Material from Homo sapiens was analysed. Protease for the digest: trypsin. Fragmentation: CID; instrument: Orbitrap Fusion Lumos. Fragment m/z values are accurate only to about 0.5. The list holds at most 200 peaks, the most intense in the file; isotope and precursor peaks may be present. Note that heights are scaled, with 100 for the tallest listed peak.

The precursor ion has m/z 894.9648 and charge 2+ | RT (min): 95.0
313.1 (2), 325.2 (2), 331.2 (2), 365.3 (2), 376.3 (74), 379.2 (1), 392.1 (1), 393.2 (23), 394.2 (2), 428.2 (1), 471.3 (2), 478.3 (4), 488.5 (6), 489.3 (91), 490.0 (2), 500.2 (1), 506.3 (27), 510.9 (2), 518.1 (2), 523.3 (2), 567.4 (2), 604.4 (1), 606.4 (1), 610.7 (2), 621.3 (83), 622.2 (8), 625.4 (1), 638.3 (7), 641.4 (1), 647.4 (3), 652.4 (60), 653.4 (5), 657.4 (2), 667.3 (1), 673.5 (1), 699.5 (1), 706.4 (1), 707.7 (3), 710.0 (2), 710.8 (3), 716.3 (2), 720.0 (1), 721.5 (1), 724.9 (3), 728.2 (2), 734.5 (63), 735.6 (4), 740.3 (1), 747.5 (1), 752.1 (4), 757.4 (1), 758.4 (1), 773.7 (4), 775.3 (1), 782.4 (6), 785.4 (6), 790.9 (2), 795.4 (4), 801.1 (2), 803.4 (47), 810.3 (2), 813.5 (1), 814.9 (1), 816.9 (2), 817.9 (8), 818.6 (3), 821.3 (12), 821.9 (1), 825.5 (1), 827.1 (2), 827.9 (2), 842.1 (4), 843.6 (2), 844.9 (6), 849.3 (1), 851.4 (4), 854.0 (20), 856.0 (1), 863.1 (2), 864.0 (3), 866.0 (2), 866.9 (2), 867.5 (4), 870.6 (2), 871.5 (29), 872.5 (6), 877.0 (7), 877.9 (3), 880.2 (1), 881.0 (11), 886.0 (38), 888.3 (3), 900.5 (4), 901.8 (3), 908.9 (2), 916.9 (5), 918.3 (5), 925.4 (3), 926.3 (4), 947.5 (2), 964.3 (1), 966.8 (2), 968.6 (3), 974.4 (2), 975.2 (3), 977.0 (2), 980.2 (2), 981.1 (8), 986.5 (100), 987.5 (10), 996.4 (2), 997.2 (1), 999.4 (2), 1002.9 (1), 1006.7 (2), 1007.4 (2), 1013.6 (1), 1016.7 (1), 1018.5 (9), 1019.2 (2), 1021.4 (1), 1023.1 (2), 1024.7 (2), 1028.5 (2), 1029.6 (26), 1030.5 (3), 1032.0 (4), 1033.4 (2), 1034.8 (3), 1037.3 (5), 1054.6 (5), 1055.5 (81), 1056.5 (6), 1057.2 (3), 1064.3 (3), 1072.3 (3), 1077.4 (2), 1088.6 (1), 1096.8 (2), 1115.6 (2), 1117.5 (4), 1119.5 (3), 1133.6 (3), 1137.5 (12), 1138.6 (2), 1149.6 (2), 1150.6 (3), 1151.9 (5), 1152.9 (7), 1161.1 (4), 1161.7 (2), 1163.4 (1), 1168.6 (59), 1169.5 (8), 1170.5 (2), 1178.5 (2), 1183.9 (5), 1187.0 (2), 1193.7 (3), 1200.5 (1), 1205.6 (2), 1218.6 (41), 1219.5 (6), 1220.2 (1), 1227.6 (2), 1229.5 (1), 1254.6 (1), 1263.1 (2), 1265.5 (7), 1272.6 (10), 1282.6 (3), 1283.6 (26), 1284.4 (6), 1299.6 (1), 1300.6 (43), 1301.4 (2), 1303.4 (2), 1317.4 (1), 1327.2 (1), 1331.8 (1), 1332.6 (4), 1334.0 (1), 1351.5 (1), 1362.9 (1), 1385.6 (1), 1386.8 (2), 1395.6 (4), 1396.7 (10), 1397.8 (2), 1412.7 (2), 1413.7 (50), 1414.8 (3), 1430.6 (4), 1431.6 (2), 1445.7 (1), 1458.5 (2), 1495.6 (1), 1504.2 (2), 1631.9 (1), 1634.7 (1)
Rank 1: (+229.16)-YLDLHDC(+47.98)YLK(+229.16) (0.90)
Calculated monoisotopic mass: 1787.9170 Da | Intensity explained: 68% | Bond coverage: 9 of 9 | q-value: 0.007 | Protein: Splicing factor 3A subunit 3 (SF3A3, Q12874) | Location: 139-148 | Species: Homo sapiens | Order not shown by the fragments: none
Explained peaks:
365.3 a1
376.3 y1
393.2 b1
394.2 b1 isotope
471.3 y2-H2O
478.3 a2
489.3 y2
506.3 b2
621.3 b3
622.2 b3 isotope
652.4 y3
653.4 y3 isotope
716.3 b4-H2O
734.5 b4
735.6 b4 isotope
785.4 y4-H2O
803.4 y4
871.5 b5
872.5 b5 isotope
886.0 precursor-H2O^2+
900.5 y5-H2O
968.6 b6-H2O
986.5 b6
987.5 b6 isotope
1055.5 y6
1056.5 y6 isotope
1119.5 b7-H2O
1137.5 b7
1138.6 b7 isotope
1150.6 y7-H2O
1168.6 y7
1169.5 y7 isotope
1265.5 y8-H2O
1272.6 a8
1282.6 b8-H2O
1283.6 y8
1300.6 b8
1301.4 b8 isotope
1395.6 b9-H2O
1396.7 y9
1397.8 y9 isotope
1413.7 b9
1414.8 b9 isotope